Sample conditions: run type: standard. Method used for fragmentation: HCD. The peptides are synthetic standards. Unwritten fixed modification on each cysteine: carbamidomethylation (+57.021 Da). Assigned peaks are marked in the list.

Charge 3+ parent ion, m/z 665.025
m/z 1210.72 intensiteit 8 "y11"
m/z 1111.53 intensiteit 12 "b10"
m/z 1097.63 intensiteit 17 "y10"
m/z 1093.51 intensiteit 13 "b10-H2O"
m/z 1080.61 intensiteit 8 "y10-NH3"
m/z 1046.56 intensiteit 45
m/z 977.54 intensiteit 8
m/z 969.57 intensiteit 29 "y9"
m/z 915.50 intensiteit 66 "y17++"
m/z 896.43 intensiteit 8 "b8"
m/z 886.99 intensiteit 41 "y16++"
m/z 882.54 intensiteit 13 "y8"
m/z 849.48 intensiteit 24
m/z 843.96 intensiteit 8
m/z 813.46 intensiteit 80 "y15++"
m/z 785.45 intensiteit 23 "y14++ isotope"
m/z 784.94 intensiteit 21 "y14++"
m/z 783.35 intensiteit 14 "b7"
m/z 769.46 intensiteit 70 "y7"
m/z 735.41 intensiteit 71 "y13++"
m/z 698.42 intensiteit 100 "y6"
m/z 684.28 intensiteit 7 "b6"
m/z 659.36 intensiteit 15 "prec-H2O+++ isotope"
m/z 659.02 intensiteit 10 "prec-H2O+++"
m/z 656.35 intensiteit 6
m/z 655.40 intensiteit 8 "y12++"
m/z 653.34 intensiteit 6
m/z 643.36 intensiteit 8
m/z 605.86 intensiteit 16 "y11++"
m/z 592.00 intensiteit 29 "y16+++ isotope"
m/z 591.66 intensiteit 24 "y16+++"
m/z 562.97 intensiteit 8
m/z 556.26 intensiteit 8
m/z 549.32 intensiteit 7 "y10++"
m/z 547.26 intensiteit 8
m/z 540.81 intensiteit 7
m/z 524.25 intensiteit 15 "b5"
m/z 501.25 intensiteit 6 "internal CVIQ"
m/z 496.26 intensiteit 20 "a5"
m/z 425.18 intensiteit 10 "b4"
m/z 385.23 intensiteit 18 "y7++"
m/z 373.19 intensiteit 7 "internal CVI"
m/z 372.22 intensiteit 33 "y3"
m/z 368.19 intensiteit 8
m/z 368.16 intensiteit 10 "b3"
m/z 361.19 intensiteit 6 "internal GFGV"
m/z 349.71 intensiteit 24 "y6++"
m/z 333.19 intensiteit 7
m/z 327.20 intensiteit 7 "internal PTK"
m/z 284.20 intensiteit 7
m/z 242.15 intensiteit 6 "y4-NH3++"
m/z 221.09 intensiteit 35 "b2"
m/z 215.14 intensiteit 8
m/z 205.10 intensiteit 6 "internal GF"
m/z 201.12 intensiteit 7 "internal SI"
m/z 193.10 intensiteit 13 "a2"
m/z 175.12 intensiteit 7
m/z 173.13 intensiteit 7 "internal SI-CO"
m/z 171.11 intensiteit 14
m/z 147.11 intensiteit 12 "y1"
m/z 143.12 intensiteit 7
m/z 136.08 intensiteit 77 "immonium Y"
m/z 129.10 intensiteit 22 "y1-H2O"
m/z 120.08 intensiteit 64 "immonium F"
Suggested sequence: YGFGVCVIQSIAPTKPQK - 0.99
Mods: only the fixed ones | Intensity explained: 85% | Order not fixed by the main ion series: P13-K15, P16-Q17